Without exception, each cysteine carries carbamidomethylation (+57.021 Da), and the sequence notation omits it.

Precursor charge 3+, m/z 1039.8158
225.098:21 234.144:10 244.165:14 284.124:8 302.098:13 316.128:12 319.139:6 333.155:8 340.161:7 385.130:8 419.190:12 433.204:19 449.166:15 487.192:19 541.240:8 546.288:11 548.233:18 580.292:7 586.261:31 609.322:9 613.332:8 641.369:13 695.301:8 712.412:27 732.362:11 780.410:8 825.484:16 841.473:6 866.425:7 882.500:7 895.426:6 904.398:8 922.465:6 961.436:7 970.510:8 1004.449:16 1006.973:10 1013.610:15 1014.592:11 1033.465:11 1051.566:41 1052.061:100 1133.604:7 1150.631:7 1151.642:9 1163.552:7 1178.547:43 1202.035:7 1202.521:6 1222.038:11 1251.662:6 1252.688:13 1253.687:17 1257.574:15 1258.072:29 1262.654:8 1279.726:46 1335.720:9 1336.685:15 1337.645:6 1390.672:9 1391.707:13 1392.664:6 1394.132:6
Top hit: QGFGNVATNTDGK(+42.05)NYCGLPGEYWLGNDK, 35%; something else, 65%
Precursor neutral mass: 3116.426 Da
Assigned peaks: 1178.547 is y(10); 586.261 is b(6)-NH3; 1258.072 is y(22) 2+; 433.204 is y(4); 487.192 is b(5)-NH3; 316.128 is b(3)-NH3; 546.288 is y(5); 732.362 is y(6); 1006.973 is y(17) 2+; 333.155 is b(3); 284.124 is int PGE; 961.436 is b(18)-H2O 2+; 895.426 is y(7); 319.139 is int FGN

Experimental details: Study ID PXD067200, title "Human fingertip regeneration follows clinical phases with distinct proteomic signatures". Sample organism: Homo sapiens. Wound fluid proteins separated by gel; gel regions excised, reduced, alkylated, in-gel trypsin digested; retention time peptide standards spiked; nano-LC with trap column, 90 min gradient; Q Exactive HF data-dependent acquisition, label-free. Sample details: material: wound fluid; clinical group: fingertip amputation wound; treatment: silicone finger cap. Digestion protease: trypsin. The instrument used was Q Exactive HF.